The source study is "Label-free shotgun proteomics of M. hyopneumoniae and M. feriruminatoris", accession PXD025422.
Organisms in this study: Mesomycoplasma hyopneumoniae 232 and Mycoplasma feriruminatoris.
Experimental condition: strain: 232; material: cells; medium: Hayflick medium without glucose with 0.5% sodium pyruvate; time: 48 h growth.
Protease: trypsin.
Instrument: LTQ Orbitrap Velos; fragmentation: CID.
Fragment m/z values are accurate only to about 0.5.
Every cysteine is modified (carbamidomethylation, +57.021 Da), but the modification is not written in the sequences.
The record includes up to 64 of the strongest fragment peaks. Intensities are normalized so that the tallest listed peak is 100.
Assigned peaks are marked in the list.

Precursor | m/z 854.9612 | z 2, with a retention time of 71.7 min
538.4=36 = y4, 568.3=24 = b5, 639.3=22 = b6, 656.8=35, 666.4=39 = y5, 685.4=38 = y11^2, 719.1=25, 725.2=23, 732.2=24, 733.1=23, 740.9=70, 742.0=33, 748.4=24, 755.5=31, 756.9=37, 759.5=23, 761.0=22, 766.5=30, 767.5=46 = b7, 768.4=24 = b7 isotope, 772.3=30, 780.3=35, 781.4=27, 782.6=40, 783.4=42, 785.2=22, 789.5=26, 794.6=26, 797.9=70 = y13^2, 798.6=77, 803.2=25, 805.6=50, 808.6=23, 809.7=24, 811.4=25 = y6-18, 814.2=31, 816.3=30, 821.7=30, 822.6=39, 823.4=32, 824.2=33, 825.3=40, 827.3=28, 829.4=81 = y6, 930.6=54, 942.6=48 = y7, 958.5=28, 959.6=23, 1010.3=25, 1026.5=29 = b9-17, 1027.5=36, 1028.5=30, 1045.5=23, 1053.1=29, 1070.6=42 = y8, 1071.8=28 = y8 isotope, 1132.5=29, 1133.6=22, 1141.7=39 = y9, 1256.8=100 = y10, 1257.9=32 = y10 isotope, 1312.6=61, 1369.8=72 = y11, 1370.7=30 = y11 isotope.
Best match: NPQIDAQIYQLHIR (0.99)
Mods: none
Calculated monoisotopic mass: 1707.9057 Da
Precursor error: +1.3 ppm
Matched intensity: 36%
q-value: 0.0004